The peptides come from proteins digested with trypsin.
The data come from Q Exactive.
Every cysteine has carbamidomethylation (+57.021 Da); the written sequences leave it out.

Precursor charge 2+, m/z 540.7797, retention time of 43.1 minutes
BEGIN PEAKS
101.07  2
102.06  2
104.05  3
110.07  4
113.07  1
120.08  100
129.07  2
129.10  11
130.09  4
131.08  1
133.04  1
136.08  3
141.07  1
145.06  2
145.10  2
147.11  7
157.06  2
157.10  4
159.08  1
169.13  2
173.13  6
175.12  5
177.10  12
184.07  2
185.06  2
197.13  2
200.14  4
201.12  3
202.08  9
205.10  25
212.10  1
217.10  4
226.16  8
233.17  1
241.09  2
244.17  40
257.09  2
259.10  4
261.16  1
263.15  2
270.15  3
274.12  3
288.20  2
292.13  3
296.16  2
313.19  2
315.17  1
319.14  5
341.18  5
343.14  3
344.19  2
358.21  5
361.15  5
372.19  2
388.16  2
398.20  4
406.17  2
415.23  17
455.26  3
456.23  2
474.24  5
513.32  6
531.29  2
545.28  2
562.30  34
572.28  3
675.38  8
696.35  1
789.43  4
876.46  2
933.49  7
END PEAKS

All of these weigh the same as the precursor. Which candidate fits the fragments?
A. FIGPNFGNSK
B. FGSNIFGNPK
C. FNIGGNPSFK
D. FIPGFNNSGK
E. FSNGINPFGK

B - FGSNIFGNPK. For the b and y ions, the match counts are 4 for A, 12 for B, 2 for C, 6 for D and 5 for E.

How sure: 0.99
Marked peaks: 147.11 (y1+); 244.17 (y2+); 358.21 (y3+); 415.23 (y4+); 562.30 (y5+); 675.38 (y6+); 789.43 (y7+); 876.46 (y8+); 933.49 (y9+); 205.10 (b2+); 292.13 (b3+); 406.17 (b4+); 129.10 (y1-H2O+); 130.09 (y1-NH3+); 226.16 (y2-H2O+); 341.18 (y3-NH3+); 398.20 (y4-NH3+); 545.28 (y5-NH3+); 274.12 (b3-H2O+); 388.16 (b4-H2O+); 177.10 (a2+); 145.06 (internal-GS); 184.07 (internal-SN-H2O); 202.08 (internal-SN); 212.10 (internal-NP); 233.17 (internal-IF-CO); 241.09 (internal-GSN-H2O); 259.10 (internal-GSN); 261.16 (internal-IF); 315.17 (internal-SNI); 319.14 (internal-FGN); 372.19 (internal-GSNI); 120.08 (imm(F))